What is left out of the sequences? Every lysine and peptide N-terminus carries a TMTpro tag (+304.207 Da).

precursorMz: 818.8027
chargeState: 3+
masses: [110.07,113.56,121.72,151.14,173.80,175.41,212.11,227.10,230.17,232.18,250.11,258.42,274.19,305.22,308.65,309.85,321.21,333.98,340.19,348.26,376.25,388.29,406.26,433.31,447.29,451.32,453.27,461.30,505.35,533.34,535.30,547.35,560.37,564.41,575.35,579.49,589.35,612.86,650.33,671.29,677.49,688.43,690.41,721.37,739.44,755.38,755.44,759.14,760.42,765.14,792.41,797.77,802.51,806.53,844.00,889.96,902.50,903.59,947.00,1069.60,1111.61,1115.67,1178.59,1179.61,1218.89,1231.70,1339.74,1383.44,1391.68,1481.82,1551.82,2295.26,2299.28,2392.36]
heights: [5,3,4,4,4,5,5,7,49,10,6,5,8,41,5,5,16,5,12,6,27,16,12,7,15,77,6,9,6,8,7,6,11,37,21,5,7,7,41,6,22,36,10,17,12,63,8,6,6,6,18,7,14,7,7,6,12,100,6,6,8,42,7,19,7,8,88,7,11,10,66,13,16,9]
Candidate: TEDAAKDPDPELLK - 99%
PTMs: only the fixed ones
Chemical formula: C90[13C]21H183N19[15N]6O35
Calculated monoisotopic mass: 2453.3835 Da
Error: +1.1 ppm
Explained intensity: 52%
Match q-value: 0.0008
Organism: Mus musculus
Precursor neutral mass: 2453.386 Da
Stretches of unproven order: P8-D9
Fragment ions: 451.32 -> y1 +K | 564.41 -> y2 +L | 677.49 -> y3 +L | 806.53 -> y4 +E | 903.59 -> y5 +P | 1115.67 -> y7 +PD | 406.26 -> b1 +T | 535.30 -> b2 +E | 650.33 -> b3 +D | 721.37 -> b4 +A | 792.41 -> b5 +A | 612.86 -> b6 2+ +K | 1339.74 -> b7 +D | 1551.82 -> b9 +PD | 433.31 -> y1-H2O | 227.10 -> int PE | 340.19 -> int PEL | 453.27 -> int PELL | 690.41 -> int DAAK | 760.42 -> int KDPD | 305.22 -> whole tag

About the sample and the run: Organism of origin: Mus musculus. Conditions of this sample: strain: C57BL/6J; genotype: wild type; mixed in run: ages 6, 15, 24 and 30 months. Digestion protease: trypsin. Mass spectrometer: Orbitrap Fusion Lumos.